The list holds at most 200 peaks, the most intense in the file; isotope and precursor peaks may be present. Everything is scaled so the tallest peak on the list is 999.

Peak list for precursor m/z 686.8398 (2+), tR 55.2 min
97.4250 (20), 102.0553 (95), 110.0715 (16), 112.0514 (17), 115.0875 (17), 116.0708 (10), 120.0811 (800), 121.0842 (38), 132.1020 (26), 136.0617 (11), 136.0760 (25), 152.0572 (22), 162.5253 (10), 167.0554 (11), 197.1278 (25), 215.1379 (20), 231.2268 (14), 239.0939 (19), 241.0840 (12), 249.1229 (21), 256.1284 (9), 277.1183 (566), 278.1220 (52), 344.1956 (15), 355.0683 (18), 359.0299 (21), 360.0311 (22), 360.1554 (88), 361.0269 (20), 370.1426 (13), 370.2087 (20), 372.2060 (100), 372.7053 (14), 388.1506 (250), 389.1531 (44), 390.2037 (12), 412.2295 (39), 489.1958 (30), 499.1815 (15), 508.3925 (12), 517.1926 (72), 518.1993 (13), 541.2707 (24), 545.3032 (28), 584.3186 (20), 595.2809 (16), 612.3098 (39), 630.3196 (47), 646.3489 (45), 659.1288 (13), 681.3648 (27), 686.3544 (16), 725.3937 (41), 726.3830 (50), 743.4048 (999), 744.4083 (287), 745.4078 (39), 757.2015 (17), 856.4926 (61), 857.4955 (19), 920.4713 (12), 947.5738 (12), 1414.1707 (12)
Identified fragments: 102.0553 Imm-E, 120.0811 Imm-F, 121.0842 Imm-F isotope, 132.1020 y1+, 241.0840 b2+, 249.1229 int EF-CO, 256.1284 int PTG, 277.1183 int EF, 278.1220 int EF isotope, 360.1554 a3+, 370.1426 b3-H2O+, 372.2060 y7++, 372.7053 y7++ isotope, 388.1506 b3+, 389.1531 b3+ isotope, 390.2037 int FEI, 412.2295 int PTGR, 489.1958 a4+, 499.1815 b4-H2O+, 517.1926 b4+, 518.1993 b4+ isotope, 541.2707 int PTGRE, 545.3032 y5+, 612.3098 int PTGREA, 646.3489 y6+, 725.3937 y7-H2O+, 726.3830 y7-NH3+, 743.4048 y7+, 744.4083 y7+ isotope, 745.4078 y7+ 2nd isotope, 856.4926 y8+, 857.4955 y8+ isotope
Likeliest peptide: (-17.03)-QEFEIPTGREAL, high
Formula: C61H93N15O21 | Theoretical neutral mass: 1371.6670 Da | Mass error: -1.5 ppm | Matched intensity: 88% | Backbone bonds with an ion: 7 of 11 | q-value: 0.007 | Protein's organism: Homo sapiens | Observed mass: 1371.665 Da | Order not shown by the fragments: Q1-E2, G8-A11

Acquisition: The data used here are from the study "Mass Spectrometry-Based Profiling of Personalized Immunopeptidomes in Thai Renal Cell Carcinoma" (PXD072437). The sample under study is from Homo sapiens. The sample: material: kidney tumour tissue; clinical group: renal cell carcinoma; extract: HLA class I immunopeptides (W6/32 immunoprecipitation); fraction: 4. Protease: none. The instrument used was Q Exactive HF.